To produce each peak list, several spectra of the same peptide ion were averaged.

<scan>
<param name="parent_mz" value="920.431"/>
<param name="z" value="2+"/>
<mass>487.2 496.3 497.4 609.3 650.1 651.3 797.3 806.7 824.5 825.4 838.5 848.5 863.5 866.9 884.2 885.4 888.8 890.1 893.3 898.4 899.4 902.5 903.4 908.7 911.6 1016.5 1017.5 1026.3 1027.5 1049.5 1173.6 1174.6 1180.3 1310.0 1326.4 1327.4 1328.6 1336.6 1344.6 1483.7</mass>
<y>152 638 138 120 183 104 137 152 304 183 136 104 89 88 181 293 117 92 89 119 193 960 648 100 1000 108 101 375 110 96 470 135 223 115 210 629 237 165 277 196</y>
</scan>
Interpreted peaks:
* 496.3 = y4
* 609.3 = y5
* 824.5 = y7
* 1026.3 = y9
* 1173.6 = y10
* 1336.6 = y11
* 1483.7 = y12
* 1016.5 = b8
* 1344.6 = b11
* 487.2 = b4-NH3
* 797.3 = b6-NH3
* 911.6 = p-H2O^2
* 497.4 = y4+i
* 825.4 = y7+i
* 1027.5 = y9+i
* 1174.6 = y10+i
Best hit: QVEFYFSDTNLPHDK
Estimated confidence: high
Modifications: none
Elemental formula: C84H118N20O27
Calculated mass: 1838.8475 Da
Explained intensity: 46%
Bonds covered: 7 of 14
Species: Schizosaccharomyces pombe

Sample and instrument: The sample originates from Schizosaccharomyces pombe. The fragments were produced by CID. Fragment tolerance: 0.5 m/z.